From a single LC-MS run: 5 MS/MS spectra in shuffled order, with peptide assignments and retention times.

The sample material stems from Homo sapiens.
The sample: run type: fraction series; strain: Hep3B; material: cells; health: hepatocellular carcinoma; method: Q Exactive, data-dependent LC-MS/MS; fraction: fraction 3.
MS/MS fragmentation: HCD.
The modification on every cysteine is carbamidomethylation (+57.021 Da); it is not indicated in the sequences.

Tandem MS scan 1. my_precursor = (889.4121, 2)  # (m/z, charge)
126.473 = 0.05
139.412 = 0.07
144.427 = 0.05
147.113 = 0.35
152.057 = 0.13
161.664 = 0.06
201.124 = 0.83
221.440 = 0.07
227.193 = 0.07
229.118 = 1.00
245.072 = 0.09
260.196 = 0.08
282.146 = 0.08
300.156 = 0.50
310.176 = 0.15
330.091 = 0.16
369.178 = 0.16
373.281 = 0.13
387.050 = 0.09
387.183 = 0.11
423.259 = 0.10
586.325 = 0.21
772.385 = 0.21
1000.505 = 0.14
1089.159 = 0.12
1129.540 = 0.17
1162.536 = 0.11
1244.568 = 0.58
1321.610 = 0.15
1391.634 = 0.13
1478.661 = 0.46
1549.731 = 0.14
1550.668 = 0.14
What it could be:
- DLASFDEDLADYLYK	very strong, 99%
Fragment annotation: 147.113 -> y1, 201.124 -> a2, 229.118 -> b2, 282.146 -> b3-H2O, 300.156 -> b3, 310.176 -> y2, 369.178 -> b4-H2O, 387.183 -> b4, 423.259 -> y3, 586.325 -> y4, 772.385 -> y6, 1000.505 -> y8, 1129.540 -> y9, 1244.568 -> y10, 1391.634 -> y11, 1478.661 -> y12
Elution time: 53.0 minutes

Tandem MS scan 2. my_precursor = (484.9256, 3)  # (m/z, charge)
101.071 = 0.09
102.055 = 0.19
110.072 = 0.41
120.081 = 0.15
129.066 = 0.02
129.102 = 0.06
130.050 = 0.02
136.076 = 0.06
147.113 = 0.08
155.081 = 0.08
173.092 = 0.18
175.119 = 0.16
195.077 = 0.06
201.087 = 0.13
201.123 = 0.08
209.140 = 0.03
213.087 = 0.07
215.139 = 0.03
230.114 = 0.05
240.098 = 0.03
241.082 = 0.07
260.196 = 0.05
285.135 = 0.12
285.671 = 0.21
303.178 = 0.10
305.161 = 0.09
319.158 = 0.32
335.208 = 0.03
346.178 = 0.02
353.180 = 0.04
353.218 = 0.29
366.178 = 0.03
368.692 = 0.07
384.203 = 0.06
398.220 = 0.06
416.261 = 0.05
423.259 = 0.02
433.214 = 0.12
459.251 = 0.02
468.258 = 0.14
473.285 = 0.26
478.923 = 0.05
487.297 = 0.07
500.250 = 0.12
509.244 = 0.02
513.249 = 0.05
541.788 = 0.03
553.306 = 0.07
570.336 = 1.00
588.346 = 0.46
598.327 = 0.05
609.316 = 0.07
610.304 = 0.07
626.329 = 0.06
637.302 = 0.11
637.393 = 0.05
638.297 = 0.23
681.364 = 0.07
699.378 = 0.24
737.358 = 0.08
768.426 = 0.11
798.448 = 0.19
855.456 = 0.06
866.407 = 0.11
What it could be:
- QELFHVEPGLQR	very strong, 99%
Fragment annotation: 101.071 -> a1, 102.055 -> imm. E, 110.072 -> imm. H, 120.081 -> imm. F, 155.081 -> internal PG, 175.119 -> y1, 230.114 -> a2, 240.098 -> b2-H2O, 241.082 -> b2-NH3, 285.135 -> internal FH, 285.671 -> y5^2, 303.178 -> y2, 319.158 -> b5-H2O^2, 353.180 -> b3-H2O, 366.178 -> internal HVE, 368.692 -> b6-H2O^2, 384.203 -> internal FHV, 398.220 -> internal LFH, 416.261 -> y3, 433.214 -> b7-H2O^2, 459.251 -> y8-H2O^2, 468.258 -> y8^2, 473.285 -> y4, 478.923 -> prec-H2O^3, 500.250 -> b4-H2O, 513.249 -> internal FHVE, 541.788 -> y9^2, 553.306 -> y5-NH3, 570.336 -> y5, 598.327 -> y10^2, 637.302 -> b5-H2O, 638.297 -> b5-NH3, 681.364 -> y6-H2O, 699.378 -> y6, 737.358 -> b6-NH3, 798.448 -> y7, 866.407 -> b7-NH3
Elution time: 26.1 minutes

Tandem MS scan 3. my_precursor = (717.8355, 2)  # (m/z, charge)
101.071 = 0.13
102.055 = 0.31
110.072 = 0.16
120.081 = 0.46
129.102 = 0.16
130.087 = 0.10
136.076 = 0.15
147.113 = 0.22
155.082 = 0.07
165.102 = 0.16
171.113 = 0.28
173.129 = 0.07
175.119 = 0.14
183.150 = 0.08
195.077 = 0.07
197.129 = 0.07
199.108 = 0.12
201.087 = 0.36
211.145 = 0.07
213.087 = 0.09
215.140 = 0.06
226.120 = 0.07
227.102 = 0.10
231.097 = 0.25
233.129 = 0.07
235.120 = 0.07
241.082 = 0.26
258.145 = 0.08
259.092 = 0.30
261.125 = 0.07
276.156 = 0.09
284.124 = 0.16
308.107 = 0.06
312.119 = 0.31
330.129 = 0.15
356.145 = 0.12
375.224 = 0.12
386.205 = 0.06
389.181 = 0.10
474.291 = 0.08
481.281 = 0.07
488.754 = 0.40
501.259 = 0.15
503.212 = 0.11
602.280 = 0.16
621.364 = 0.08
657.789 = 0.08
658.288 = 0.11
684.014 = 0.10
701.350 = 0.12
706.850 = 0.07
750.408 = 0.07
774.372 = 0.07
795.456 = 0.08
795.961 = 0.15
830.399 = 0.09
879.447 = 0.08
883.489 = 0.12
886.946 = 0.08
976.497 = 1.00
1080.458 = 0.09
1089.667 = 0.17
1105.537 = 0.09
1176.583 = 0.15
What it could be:
- EEAEPEEFVVEK	very strong, 99%
Fragment annotation: 102.055 -> a1, 120.081 -> imm. F, 129.102 -> y1-H2O, 130.087 -> y1-NH3, 147.113 -> y1, 199.108 -> internal EP-CO, 201.087 -> internal EA, 227.102 -> internal EP, 231.097 -> a2, 241.082 -> b2-H2O, 258.145 -> y2-H2O, 259.092 -> b2, 276.156 -> y2, 312.119 -> b3-H2O, 330.129 -> b3, 356.145 -> internal EPE, 375.224 -> y3, 474.291 -> y4, 488.754 -> y8^2, 503.212 -> internal PEEF, 602.280 -> internal PEEFV, 621.364 -> y5, 701.350 -> internal PEEFVV, 750.408 -> y6, 879.447 -> y7, 976.497 -> y8, 1105.537 -> y9, 1176.583 -> y10
Elution time: 25.1 minutes

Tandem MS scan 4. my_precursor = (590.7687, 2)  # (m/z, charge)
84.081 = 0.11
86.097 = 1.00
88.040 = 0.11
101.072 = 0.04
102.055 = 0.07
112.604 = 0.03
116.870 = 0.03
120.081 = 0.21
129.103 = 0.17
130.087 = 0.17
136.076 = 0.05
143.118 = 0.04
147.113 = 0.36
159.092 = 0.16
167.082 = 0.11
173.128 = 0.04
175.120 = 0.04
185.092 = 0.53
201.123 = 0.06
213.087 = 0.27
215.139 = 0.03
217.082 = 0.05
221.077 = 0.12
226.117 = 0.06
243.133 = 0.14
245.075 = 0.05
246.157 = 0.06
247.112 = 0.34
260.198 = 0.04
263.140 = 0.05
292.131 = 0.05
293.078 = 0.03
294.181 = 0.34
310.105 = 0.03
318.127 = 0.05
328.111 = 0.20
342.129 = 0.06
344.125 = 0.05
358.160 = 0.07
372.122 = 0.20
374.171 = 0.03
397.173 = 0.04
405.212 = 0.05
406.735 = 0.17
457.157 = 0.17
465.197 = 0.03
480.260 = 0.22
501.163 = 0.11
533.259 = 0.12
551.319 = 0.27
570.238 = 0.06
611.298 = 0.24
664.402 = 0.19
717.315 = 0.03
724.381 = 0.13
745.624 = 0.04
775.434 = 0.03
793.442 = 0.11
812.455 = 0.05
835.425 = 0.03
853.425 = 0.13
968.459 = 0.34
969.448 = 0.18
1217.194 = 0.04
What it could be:
- DPDEIMWFK	very strong, 99%
Fragment annotation: 84.081 -> imm. K-NH3, 86.097 -> imm. L/I, 88.040 -> a1, 102.055 -> imm. E, 120.081 -> imm. F, 129.103 -> y1-H2O, 130.087 -> y1-NH3, 147.113 -> y1, 159.092 -> imm. W, 185.092 -> a2, 213.087 -> b2, 215.139 -> internal EI-CO, 217.082 -> internal DE-CO, 243.133 -> internal EI, 245.075 -> internal DE, 294.181 -> y2, 310.105 -> b3-H2O, 318.127 -> internal MW, 328.111 -> b3, 342.129 -> internal PDE, 358.160 -> internal DEI, 457.157 -> b4, 465.197 -> internal MWF, 480.260 -> y3, 533.259 -> y8^2, 570.238 -> b5, 611.298 -> y4, 724.381 -> y5, 835.425 -> y6-H2O, 853.425 -> y6, 968.459 -> y7
Elution time: 41.4 minutes

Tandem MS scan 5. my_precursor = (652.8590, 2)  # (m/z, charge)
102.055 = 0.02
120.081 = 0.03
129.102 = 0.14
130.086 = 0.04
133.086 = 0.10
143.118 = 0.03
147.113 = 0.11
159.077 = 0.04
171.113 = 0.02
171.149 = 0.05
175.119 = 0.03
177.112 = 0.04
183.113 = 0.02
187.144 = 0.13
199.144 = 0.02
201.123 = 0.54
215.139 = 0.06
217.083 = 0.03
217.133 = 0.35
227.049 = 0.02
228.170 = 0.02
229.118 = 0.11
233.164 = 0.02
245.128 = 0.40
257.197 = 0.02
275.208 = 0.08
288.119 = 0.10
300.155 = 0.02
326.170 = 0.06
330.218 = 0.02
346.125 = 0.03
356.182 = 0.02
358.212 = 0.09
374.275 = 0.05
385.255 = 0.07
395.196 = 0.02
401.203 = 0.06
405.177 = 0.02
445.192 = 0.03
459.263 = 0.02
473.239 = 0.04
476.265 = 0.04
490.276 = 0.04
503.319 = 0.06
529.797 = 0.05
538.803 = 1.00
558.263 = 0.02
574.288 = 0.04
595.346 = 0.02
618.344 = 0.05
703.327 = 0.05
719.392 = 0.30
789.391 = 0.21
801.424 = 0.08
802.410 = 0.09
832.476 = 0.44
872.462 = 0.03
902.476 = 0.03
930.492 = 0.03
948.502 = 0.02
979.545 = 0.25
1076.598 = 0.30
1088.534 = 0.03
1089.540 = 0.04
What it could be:
- DLPFITDEVKK	very strong, 99%
Fragment annotation: 102.055 -> imm. E, 120.081 -> imm. F, 129.102 -> y1-H2O, 130.086 -> y1-NH3, 147.113 -> y1, 187.144 -> internal IT-CO, 201.123 -> a2, 215.139 -> internal IT, 217.083 -> internal TD, 217.133 -> internal PF-CO, 228.170 -> internal VK, 229.118 -> b2, 245.128 -> internal PF, 257.197 -> y2-H2O, 275.208 -> y2, 326.170 -> b3, 346.125 -> internal TDE, 358.212 -> internal LPF, 374.275 -> y3, 445.192 -> internal TDEV, 459.263 -> internal PFIT, 473.239 -> b4, 490.276 -> y8^2, 503.319 -> y4, 529.797 -> y9-H2O^2, 538.803 -> y9^2, 574.288 -> internal PFITD, 595.346 -> y10^2, 618.344 -> y5, 703.327 -> internal PFITDE, 719.392 -> y6, 832.476 -> y7, 979.545 -> y8, 1076.598 -> y9
Elution time: 32.3 minutes